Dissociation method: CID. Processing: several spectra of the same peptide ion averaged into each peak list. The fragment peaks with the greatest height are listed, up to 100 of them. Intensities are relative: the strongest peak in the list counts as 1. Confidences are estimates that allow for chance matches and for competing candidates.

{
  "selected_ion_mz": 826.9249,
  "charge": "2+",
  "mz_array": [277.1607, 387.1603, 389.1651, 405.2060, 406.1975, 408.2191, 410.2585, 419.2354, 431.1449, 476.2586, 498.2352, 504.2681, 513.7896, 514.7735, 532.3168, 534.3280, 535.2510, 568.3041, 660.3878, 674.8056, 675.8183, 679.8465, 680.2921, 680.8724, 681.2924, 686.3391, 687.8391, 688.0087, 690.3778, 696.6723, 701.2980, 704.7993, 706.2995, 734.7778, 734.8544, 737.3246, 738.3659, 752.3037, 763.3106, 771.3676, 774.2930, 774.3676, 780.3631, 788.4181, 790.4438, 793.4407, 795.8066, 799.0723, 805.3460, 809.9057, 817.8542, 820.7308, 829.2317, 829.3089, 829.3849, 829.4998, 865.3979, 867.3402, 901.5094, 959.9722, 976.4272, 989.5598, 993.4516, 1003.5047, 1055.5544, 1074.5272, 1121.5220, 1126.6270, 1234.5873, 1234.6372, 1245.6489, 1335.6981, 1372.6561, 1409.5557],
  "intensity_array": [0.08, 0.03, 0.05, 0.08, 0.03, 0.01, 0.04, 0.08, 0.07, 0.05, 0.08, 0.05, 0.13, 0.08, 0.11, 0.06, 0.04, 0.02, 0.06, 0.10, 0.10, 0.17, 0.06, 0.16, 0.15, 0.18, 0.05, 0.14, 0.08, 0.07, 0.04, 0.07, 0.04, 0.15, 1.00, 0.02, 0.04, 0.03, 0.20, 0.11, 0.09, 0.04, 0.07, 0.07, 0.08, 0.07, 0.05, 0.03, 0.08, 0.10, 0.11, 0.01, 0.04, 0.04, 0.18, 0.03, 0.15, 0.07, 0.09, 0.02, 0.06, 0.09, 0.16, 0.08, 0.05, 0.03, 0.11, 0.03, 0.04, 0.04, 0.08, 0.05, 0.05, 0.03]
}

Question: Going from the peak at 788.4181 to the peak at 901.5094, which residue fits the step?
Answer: The peaks are 113.0913 apart, matching leucine or isoleucine (L/I) with residue mass 113.0841.

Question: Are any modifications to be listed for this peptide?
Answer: No modification to report.

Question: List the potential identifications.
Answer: LAPHIQQLSMESNGK
ID confidence: high, 99%
Competing matches: -

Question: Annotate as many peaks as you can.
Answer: 405.2060 -> y4, 419.2354 -> b4, 476.2586 -> int(PHIQ), 532.3168 -> b5, 660.3878 -> b6, 686.3391 -> y12++, 734.8544 -> y13++, 752.3037 -> y7, 788.4181 -> b7, 865.3979 -> y8, 901.5094 -> b8, 976.4272 -> y9-NH3, 993.4516 -> y9, 1121.5220 -> y10, 1234.5873 -> y11

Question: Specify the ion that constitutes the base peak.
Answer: The peak at m/z 734.8544 is the ion y13++, which here means the last 13 residues (PHIQQLSMESNGK), charge 2+.

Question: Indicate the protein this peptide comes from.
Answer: Glucose-6-phosphate isomerase, cytosolic (PHI1, P49105), residues 350 to 364.

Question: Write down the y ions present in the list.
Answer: y4, y7, y8, y9, y10, y11, y12 and y13.